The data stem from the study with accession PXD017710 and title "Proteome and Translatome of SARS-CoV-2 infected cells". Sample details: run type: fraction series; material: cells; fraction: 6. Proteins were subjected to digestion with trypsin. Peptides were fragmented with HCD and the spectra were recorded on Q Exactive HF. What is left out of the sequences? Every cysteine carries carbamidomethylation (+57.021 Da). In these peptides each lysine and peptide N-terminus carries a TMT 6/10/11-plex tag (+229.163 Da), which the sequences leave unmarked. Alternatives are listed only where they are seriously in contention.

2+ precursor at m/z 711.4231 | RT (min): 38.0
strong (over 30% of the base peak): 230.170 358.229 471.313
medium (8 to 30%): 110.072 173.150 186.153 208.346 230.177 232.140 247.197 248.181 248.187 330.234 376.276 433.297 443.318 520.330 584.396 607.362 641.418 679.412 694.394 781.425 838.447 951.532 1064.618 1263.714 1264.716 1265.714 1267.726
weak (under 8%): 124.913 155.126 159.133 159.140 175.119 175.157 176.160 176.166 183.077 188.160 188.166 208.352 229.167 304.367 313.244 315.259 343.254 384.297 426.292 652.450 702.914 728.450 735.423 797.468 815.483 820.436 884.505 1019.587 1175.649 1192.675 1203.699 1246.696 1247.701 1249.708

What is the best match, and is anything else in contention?
QILGSSSSGK
Match confidence: almost certain

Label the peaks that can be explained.
- y1, 376.276
- y2, 433.297
- y3, 520.330
- y4, 607.362
- y5, 694.394
- y6, 781.425
- y7, 838.447
- y8, 951.532
- y9, 1064.618
- b1, 358.229
- b2, 471.313
- b3, 584.396
- b4, 641.418
- b5, 728.450
- b6, 815.483
- y7-H2O, 820.436
- b6-H2O, 797.468
- b7-H2O, 884.505
- a1, 330.234
- a2, 443.318
- precursor-NH3++, 702.914
- intact tag, 230.170

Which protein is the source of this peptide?
Putative pre-mRNA-splicing factor ATP-dependent RNA helicase DHX32 (DHX32, Q7L7V1), residues 390 to 399.

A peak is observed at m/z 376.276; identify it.
m/z 376.276 is labelled y1, which refers to the last residue (K), charge 1+.